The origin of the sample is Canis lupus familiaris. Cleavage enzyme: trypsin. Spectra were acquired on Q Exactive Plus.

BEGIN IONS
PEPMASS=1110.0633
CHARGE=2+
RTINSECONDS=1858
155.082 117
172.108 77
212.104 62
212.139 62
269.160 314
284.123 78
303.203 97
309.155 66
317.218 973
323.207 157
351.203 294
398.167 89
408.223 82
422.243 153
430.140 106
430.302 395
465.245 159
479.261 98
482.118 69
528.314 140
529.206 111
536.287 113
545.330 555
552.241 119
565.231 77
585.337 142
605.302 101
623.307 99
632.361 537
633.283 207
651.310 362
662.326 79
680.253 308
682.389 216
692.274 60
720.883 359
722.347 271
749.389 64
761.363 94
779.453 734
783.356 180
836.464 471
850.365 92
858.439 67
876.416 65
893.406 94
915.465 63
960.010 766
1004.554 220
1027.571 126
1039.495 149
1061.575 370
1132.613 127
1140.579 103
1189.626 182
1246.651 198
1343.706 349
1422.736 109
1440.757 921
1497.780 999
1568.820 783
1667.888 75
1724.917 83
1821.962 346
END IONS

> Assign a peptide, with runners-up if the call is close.
1. GEGGPPGVAGPPGGAGPAGPPGPQGVK | confident

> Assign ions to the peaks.
303.203 -> y3 | 528.314 -> y5 | 585.337 -> y6 | 682.389 -> y7 | 836.464 -> y9 | 1004.554 -> y11 | 1061.575 -> y12 | 1132.613 -> y13 | 1189.626 -> y14 | 1246.651 -> y15 | 1343.706 -> y16 | 1440.757 -> y17 | 720.883 -> y17++ | 1497.780 -> y18 | 749.389 -> y18++ | 1568.820 -> y19 | 1667.888 -> y20 | 1724.917 -> y21 | 1821.962 -> y22 | 960.010 -> y23++ | 398.167 -> b5 | 552.241 -> b7 | 651.310 -> b8 | 722.347 -> b9 | 876.416 -> b11 | 761.363 -> b10-H2O | 155.082 -> int. GP | 212.104 -> int. GGP | 309.155 -> int. GGPP | 351.203 -> int. PPGV | 422.243 -> int. PPGVA | 479.261 -> int. PPGVAG | 536.287 -> int. PGPQGV

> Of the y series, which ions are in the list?
y3, y5, y6, y7, y9, y11, y12, y13, y14, y15, y16, y17, y18, y19, y20, y21, y22 and y23.

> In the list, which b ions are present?
b5, b7, b8, b9 and b11.

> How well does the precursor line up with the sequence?
The theoretical m/z is 1110.0638, which gives an error of -0.5 ppm.

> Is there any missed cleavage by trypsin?
No site was missed.